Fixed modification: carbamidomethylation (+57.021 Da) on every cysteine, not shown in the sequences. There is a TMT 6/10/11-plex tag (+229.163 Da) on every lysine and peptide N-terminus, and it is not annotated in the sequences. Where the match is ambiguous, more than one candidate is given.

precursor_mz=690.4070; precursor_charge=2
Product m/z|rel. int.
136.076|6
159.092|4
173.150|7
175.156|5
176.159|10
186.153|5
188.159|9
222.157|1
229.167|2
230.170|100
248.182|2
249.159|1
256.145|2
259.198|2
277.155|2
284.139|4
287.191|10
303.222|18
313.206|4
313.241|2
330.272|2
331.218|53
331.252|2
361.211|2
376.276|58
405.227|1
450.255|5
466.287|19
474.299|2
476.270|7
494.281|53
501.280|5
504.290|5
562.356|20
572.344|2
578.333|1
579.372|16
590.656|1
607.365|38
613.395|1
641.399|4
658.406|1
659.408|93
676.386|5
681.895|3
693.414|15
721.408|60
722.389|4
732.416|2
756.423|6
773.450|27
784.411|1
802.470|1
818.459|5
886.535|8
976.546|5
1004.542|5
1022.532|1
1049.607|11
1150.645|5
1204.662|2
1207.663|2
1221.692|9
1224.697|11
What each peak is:
y1: 376.276
y2: 562.356
y3: 659.408
y4: 773.450
y5: 886.535
y6: 1049.607
b1: 331.218
b2: 494.281
b3: 607.365
b4: 721.408
b5: 818.459
b6: 1004.542
y3-H2O: 641.399
y4-NH3: 756.423
b2-H2O: 476.270
a1: 303.222
a2: 466.287
a3: 579.372
a4: 693.414
a6: 976.546
precursor-NH3++: 681.895
int. YL-CO: 249.159
int. PW-CO: 256.145
int. YL: 277.155
int. PW: 284.139
Imm-Y: 136.076
Imm-W: 159.092
whole tag: 230.170
Putative peptide: TYLNPWK - firm
PTMs: only the fixed ones
Formula: C61[13C]8H104N12[15N]2O15
Calculated mass: 1378.8015 Da
Mass error: -1.5 ppm
Measured neutral mass: 1378.799 Da
Residues whose order the peaks leave open: none

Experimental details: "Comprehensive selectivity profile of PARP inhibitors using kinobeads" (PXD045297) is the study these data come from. The sample derives from Homo sapiens. Recorded for this sample: material: lysate mix of HEK293, K-562, HepG2 cells and placenta; method: kinobeads pull-down, TMT labelled. The enzyme used for digestion was trypsin.